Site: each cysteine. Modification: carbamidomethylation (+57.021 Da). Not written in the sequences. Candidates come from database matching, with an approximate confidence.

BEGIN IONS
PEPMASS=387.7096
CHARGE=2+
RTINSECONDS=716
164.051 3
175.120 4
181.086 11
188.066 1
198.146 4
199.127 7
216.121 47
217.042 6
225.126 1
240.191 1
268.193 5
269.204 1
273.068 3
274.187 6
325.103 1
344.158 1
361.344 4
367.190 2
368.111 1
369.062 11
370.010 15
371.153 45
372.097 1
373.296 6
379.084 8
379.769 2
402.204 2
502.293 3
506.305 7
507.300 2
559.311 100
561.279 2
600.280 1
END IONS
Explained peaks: 175.120 y1+, 274.187 y2+, 502.293 y4+, 559.311 y5+, 600.280 b6+
Peptide call: SQGEVVR
ID confidence: probable
Modified residues: none
Matched intensity: 36%
Cleavages seen: 4 of 6
Organism: Homo sapiens
Neutral mass: 773.405 Da
Specificity: one end was not made by the enzyme
Residues whose order the peaks leave open: S1-Q2, E4-V5

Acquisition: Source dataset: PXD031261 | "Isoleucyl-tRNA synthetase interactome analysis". Biological source: Homo sapiens. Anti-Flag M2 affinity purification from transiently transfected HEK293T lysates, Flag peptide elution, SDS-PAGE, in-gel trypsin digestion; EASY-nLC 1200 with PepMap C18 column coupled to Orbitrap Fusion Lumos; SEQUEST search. The sample: strain: HEK293T; material: cells; extract: anti-Flag affinity purification eluate, in-gel tryptic digest. Proteins were subjected to digestion with trypsin. Note that the data were acquired on Orbitrap Fusion Lumos with CID fragmentation.